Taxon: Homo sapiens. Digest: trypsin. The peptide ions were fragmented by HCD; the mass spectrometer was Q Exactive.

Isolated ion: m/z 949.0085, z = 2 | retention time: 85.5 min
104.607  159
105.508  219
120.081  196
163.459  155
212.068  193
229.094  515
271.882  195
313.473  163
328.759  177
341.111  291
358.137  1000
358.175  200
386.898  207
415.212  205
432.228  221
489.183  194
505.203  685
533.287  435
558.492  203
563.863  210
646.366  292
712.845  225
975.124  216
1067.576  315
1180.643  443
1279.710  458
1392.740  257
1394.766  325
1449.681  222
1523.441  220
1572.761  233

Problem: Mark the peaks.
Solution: 432.228 is y3, 533.287 is y4, 646.366 is y5, 1067.576 is y9, 1180.643 is y10, 1279.710 is y11, 229.094 is b2, 358.137 is b3, 505.203 is b4, 415.212 is y3-NH3, 212.068 is b2-NH3, 341.111 is b3-NH3, 120.081 is immonium F

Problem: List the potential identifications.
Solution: NNEFIVIHNGIITNYK[+8.0142] [0.99]

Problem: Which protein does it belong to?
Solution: Glutamine--fructose-6-phosphate aminotransferase [isomerizing] 1 (GFPT1, Q06210), residues 115 to 130.

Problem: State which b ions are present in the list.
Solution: b2, b3 and b4.

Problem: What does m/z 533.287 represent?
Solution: m/z: 533.287 | Ion: y4 | Description: the last 4 residues (TNYK), charge 1+

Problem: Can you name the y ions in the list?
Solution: y3, y4, y5, y9, y10 and y11.